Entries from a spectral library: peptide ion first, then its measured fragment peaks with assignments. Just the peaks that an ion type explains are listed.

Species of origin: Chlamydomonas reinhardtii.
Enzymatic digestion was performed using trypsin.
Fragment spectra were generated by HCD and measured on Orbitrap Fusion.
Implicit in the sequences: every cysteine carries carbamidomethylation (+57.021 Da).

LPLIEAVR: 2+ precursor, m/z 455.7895
175.119/11% y1
183.149/66% a2
211.144/37% b2
294.181/7% y5(2+)
324.228/12% b3
341.712/7% y6-H2O(2+)
345.224/22% y3
399.247/100% y7(2+)
474.267/39% y4
587.350/85% y5
700.435/88% y6
797.490/37% y7
P(correct): 0.99

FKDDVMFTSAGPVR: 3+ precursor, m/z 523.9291
120.081/100% Imm-F
175.119/23% y1
354.215/21% y3-NH3
371.239/25% y3
428.261/96% y4
499.299/63% y5
586.329/99% y6
605.293/25% b5
687.379/58% y7
736.334/51% b6
P(correct): 0.99